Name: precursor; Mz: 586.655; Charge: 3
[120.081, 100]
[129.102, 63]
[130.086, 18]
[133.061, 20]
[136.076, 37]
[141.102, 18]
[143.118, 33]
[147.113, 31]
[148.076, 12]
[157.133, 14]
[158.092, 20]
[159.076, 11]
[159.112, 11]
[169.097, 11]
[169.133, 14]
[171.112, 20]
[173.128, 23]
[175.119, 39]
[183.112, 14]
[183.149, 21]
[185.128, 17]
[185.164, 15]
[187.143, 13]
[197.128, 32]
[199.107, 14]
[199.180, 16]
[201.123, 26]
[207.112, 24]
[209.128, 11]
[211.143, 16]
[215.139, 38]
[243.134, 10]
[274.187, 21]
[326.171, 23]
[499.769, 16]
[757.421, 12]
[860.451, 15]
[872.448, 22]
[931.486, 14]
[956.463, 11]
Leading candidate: KNLQSTGGGRGALQNQK as its M+1 isotope
Confidence in the match: 55%
Labelled peaks: 129.102 y1-H2O, 130.086 y1-NH3, 147.113 y1

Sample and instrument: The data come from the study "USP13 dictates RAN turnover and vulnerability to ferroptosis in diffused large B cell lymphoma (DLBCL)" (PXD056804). This one is from Homo sapiens. Recorded for this sample: strain: HEK293T; material: cells; genotype: USP13 overexpression; medium: DMEM with 10% fetal bovine serum; time: 48 h after transfection. The digest was prepared with trypsin. Instrument used: Q Exactive. Fragmentation used: HCD.